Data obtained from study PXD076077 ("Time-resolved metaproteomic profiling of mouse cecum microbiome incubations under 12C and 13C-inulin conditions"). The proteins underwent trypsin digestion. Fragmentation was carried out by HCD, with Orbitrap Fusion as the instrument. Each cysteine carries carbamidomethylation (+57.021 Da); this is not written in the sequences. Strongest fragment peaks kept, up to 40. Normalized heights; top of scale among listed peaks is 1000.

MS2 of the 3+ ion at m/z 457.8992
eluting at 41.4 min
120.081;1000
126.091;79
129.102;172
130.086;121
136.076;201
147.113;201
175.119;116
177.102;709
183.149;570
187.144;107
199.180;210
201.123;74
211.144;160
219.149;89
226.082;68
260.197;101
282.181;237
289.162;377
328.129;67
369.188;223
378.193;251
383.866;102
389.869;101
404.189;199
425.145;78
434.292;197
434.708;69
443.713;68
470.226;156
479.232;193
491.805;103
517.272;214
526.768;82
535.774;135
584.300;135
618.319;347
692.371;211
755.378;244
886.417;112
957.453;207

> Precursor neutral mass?
Subtract 1.00728 from the m/z and multiply the result by 3: 1370.676 Da.

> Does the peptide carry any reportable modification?
None.

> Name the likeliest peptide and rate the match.
  GFPIAMHTLDGGR: very strong, 99%

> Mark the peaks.
120.081 imm F, 175.119 y1, 177.102 a2, 183.149 int(PI-CO), 211.144 int(PI), 282.181 int(PIA), 289.162 y3, 369.188 y7-H2O(2+), 378.193 y7(2+), 389.869 y11(3+), 404.189 y4, 434.708 y8-H2O(2+), 443.713 y8(2+), 470.226 y9-H2O(2+), 479.232 y9(2+), 517.272 y5, 526.768 y10-H2O(2+), 535.774 y10(2+), 584.300 y11(2+), 618.319 y6, 755.378 y7, 886.417 y8, 957.453 y9